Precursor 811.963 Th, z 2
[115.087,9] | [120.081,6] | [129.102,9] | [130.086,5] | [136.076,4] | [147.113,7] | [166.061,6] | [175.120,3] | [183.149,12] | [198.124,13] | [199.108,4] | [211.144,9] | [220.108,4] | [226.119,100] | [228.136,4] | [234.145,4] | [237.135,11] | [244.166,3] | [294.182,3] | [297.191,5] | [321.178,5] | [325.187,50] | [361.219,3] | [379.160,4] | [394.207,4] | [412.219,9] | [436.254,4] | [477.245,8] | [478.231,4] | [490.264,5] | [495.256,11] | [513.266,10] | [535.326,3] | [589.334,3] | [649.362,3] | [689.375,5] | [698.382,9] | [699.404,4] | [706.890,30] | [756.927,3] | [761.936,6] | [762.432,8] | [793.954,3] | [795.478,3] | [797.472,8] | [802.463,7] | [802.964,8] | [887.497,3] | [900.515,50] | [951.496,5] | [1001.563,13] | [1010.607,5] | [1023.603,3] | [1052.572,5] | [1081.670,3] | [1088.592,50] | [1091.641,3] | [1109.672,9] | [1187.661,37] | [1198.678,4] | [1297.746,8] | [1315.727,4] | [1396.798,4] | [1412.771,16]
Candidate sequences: none found
Precursor neutral mass: 1621.911 Da

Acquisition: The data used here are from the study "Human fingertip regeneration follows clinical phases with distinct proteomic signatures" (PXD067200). The biological source of the sample is Homo sapiens. Sample conditions: material: wound fluid; clinical group: fingertip amputation wound; treatment: silicone finger cap. The sample was digested using trypsin. Run on Q Exactive HF.